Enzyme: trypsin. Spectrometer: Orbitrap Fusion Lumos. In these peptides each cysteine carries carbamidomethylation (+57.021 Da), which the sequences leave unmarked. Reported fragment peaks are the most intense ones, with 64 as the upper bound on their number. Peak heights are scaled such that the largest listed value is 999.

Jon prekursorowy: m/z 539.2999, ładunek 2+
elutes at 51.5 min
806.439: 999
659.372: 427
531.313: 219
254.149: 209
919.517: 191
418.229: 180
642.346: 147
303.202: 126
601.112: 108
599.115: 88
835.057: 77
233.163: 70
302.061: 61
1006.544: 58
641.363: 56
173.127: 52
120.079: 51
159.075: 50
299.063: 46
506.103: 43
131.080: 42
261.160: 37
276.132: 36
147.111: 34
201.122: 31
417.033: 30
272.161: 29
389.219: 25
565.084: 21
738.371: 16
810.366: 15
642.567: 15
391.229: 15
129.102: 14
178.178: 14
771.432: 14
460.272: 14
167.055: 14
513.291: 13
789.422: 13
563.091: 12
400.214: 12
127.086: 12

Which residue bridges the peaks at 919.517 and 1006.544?
They sit 87.027 apart, and that matches serine (S) (residue mass 87.032).

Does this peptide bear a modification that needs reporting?
Yep: deamidation on N7.

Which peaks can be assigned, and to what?
147.111 = y1 +K, 303.202 = y3 +GV, 418.229 = y4 +N(deam), 531.313 = y5 +I, 659.372 = y6 +Q, 806.439 = y7 +F, 919.517 = y8 +L, 460.272 = y8++, 1006.544 = y9 +S, 159.075 = b2 +AS, 272.161 = b3 +L, 129.102 = y1-H2O, 642.346 = y6-NH3, 789.422 = y7-NH3, 254.149 = b3-H2O, 131.080 = a2, 173.127 = int SL-CO, 201.122 = int SL, 233.163 = int LF-CO, 261.160 = int LF, 276.132 = int FQ, 389.219 = int LFQ, 120.079 = imm(F)

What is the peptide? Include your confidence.
  ASLFQIN(deam)GVK - 99%

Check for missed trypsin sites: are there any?
None present.

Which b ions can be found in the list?
b2 and b3.

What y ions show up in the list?
y1, y3, y4, y5, y6, y7, y8 and y9.

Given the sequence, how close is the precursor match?
The computed m/z is 539.3006; the error is therefore -1.3 ppm.